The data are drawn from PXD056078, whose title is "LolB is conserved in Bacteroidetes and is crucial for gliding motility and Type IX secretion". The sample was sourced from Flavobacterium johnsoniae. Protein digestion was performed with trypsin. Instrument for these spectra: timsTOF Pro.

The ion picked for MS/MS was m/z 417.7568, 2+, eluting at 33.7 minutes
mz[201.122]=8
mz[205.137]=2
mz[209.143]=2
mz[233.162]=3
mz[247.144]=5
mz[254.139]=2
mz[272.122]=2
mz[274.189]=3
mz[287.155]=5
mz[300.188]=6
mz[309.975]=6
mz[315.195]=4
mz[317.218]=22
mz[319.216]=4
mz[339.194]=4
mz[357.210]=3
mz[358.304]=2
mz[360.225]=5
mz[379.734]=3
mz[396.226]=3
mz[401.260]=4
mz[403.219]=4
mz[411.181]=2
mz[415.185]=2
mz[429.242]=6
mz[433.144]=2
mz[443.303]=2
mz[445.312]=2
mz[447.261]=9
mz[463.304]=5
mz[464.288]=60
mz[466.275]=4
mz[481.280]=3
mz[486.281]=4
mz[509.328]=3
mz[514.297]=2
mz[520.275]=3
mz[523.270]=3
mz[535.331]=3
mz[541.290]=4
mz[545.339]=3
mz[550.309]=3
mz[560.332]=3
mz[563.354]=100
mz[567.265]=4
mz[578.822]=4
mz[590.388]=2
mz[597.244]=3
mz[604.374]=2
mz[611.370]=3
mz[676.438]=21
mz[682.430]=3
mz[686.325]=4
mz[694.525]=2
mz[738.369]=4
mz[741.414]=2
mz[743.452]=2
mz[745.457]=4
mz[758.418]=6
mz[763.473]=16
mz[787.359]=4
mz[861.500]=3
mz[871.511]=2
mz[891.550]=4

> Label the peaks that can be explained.
201.122 -> int SI | 247.144 -> int VF | 300.188 -> y3-NH3 | 317.218 -> y3 | 360.225 -> int IVF | 447.261 -> y4-NH3 | 464.288 -> y4 | 563.354 -> y5 | 676.438 -> y6 | 745.457 -> y7-H2O | 763.473 -> y7

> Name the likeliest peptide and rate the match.
ASIVFIGK, 0.99